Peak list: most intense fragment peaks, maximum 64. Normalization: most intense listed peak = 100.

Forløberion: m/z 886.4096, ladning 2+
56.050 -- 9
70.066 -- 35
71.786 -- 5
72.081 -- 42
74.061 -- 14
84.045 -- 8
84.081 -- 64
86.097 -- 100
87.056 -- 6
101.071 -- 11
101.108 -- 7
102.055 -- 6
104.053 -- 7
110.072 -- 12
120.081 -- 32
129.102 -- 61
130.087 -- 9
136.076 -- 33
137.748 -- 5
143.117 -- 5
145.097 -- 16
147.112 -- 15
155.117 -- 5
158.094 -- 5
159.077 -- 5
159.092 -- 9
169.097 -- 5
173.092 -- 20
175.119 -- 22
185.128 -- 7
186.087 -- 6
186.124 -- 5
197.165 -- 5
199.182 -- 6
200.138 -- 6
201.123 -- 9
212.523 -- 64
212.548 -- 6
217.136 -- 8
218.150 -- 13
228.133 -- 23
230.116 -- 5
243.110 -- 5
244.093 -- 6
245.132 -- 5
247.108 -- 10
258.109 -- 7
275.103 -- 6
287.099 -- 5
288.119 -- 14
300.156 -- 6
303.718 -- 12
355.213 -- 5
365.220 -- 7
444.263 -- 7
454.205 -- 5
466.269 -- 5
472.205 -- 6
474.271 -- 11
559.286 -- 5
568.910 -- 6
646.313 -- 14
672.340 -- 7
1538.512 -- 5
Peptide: TADTTFNFDIGDAIDR
Probability: 0.90
Could also be: none
Molecular formula: C76H114N20O29
Theoretical neutral mass: 1770.8061 Da
Precursor error: -0.8 ppm
Explained intensity: 30%
Cleavages seen: 5 of 15
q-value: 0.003
Annotation:
175.119  y1
474.271  y4
646.313  y6
173.092  b2
288.119  b3
158.094  y1-NH3
472.205  b5-H2O
74.061  a1
145.097  a2
244.093  int(GDA)
300.156  int(DAI)
86.097  imm L/I
87.056  imm N
120.081  imm F

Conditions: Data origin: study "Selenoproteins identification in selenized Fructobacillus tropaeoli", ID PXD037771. This sample is of Fructobacillus tropaeoli origin. Sample conditions: strain: CRL 2034; material: cell-free extract; medium: MRSf; time: 24 h growth; extract: size-exclusion chromatography selenium peak fraction, trypsin digest. The sample was digested using trypsin. Recorded with HCD fragmentation (instrument: Q Exactive HF).